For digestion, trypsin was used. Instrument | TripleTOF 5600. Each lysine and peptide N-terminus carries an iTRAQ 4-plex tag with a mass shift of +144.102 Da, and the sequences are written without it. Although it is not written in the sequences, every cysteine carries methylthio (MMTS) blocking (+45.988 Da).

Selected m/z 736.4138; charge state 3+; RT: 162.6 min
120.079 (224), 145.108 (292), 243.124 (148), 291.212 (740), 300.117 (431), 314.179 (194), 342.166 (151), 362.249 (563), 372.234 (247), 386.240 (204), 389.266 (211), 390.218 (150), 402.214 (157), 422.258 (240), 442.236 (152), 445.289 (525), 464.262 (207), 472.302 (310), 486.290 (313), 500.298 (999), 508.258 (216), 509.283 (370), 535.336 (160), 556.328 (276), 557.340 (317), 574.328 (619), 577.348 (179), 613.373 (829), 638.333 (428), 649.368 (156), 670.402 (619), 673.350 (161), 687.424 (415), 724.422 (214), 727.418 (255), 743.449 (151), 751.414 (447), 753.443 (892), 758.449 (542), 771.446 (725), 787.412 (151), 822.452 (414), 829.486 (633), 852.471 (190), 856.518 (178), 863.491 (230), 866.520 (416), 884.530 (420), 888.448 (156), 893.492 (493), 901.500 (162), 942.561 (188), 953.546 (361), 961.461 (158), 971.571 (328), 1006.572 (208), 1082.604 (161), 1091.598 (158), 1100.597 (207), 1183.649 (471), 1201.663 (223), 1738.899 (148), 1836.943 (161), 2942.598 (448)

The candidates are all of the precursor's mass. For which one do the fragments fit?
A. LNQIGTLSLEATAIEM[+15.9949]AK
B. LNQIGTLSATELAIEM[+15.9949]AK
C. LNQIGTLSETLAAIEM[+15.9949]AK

C, peptide LNQIGTLSETLAAIEM[+15.9949]AK.

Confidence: 0.99
Peak assignments:
145.108: intact tag
291.212: y1
362.249: y2
372.234: b2
445.289: y3-CH4SO
472.302: a3
500.298: b3
509.283: y3
574.328: y4-CH4SO
613.373: b4
638.333: y4
670.402: b5
743.449: a6
751.414: y5
753.443: b6-H2O
758.449: y6-CH4SO
771.446: b6
822.452: y6
829.486: y7-CH4SO
866.520: b7-H2O
884.530: b7
893.492: y7
953.546: b8-H2O
971.571: b8
1006.572: y8
1082.604: b9-H2O
1100.597: b9
1183.649: b10-H2O
1201.663: b10